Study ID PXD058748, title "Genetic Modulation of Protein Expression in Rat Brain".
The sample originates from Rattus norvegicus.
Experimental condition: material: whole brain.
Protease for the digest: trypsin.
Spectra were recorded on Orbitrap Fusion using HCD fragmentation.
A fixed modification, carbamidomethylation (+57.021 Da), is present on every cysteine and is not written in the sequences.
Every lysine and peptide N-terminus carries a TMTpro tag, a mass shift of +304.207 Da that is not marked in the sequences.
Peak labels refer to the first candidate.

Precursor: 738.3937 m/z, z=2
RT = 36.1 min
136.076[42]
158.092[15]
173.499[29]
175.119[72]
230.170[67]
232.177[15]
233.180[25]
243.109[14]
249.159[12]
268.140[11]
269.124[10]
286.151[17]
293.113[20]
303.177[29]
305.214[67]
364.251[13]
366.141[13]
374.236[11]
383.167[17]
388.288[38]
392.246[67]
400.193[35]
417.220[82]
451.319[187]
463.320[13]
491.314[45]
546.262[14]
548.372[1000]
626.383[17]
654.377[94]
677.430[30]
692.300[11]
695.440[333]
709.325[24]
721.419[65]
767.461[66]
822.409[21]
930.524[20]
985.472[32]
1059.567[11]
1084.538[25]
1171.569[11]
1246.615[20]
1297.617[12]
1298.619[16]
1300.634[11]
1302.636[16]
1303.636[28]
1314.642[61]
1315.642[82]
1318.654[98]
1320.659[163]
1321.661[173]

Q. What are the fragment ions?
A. y1 +R = 175.119, y2 +Q = 303.177, y3 +N = 417.220, y4 +E = 546.262, y5 +Y = 709.325, y6 +I = 822.409, y7 +Y = 985.472, y8 +V = 1084.538, b1 +S = 392.246, b2 +V = 491.314, b3 +Y = 654.377, b4 +I = 767.461, b5 +Y = 930.524, b6 +E = 1059.567, y1-NH3 = 158.092, y2-NH3 = 286.151, y3-NH3 = 400.193, y5-NH3 = 692.300, a1 = 364.251, a2 = 463.320, a3 = 626.383, imm Y = 136.076, cleaved tag = 305.214

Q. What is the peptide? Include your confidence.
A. SVYIYENQR
Posterior probability: 0.99
Other contenders: none found

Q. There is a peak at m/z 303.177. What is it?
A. m/z 303.177 is assigned as y2, that is, the last 2 residues (QR), charge 1+.